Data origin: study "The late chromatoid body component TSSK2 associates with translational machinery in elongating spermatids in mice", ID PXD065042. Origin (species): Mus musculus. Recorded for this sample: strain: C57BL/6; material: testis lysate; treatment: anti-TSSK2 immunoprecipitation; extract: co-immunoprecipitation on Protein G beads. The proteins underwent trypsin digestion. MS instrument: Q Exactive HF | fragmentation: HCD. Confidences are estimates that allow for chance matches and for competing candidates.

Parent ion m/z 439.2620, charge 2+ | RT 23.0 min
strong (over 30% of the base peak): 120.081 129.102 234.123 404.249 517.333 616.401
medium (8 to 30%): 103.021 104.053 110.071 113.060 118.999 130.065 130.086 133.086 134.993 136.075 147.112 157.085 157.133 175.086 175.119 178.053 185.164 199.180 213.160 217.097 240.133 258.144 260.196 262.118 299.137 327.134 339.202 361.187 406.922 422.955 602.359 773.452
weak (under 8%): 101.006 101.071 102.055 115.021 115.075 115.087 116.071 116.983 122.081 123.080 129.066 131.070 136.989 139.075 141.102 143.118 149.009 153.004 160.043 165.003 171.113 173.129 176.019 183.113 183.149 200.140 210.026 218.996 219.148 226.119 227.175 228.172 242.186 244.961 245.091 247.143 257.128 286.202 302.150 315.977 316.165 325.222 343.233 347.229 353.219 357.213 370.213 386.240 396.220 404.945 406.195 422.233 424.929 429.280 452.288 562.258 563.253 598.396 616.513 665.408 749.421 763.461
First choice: NFVLGSIK, 99%
PTMs: none; Elemental formula: C41H68N10O11; Calculated mass: 876.5069 Da; Intensity explained: 52%; Cleavages seen: 6 of 7; Protein match: Beta/gamma crystallin domain-containing protein 3 (Crybg3, Q80W49); Location: 406-413; Observed mass: 876.509 Da; Residues the ladder does not order: N1-F2
Peak identities: 147.11 y1 | 260.20 y2 | 347.23 y3 | 404.25 y4 | 517.33 y5 | 616.40 y6 | 262.12 b2 | 361.19 b3 | 129.10 y1-18 | 130.09 y1-17 | 242.19 y2-18 | 386.24 y4-18 | 598.40 y6-18 | 245.09 b2-17 | 234.12 a2 | 143.12 internal LG-28 | 171.11 internal LG | 185.16 internal VL-28 | 213.16 internal VL | 219.15 internal FV-28 | 240.13 internal LGS-18 | 247.14 internal FV | 258.14 internal LGS | 357.21 internal VLGS | 120.08 imm. F